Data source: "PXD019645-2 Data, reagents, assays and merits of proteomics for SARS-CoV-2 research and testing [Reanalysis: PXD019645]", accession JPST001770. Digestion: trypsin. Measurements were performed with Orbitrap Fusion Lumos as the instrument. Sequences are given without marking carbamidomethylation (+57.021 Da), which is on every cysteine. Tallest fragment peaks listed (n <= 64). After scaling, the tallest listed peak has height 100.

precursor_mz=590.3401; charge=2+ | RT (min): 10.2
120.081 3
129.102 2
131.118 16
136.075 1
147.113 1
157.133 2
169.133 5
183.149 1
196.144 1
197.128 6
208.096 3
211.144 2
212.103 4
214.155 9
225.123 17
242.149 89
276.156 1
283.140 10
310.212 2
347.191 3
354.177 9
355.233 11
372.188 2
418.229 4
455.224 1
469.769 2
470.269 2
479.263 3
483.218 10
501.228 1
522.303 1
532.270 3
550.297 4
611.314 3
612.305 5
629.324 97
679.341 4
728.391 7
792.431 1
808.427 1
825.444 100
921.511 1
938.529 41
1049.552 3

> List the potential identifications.
IQLPVPNAAEK (0.99)

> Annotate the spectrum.
825.444 [y8]; 629.324 [y6]; 242.149 [b2]; 938.529 [y9]; 225.123 [b2-17]; 355.233 [b3]; 483.218 [int. PNAAE]; 283.140 [int. PNA]; 354.177 [int. PNAA]; 214.155 [a2]; 728.391 [y7]; 197.128 [int. PV]; 169.133 [int. PV-28]; 418.229 [y4]; 550.297 [int. PVPNAA]; 212.103 [int. PN]; 1049.552 [y10-17]; 532.270 [y5]; 347.191 [y3]; 611.314 [y6-18]; 479.263 [int. PVPNA]; 129.102 [y1-18]; 211.144 [int. LP]; 310.212 [int. LPV]; 470.269 [y9^2 M+1]; 469.769 [y9^2]; 147.113 [y1]; 183.149 [int. LP-28]; 276.156 [y2]

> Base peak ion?
m/z 825.444 is identified as y8, representing the last 8 residues (PVPNAAEK), charge 1+.

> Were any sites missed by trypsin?
The peptide contains none.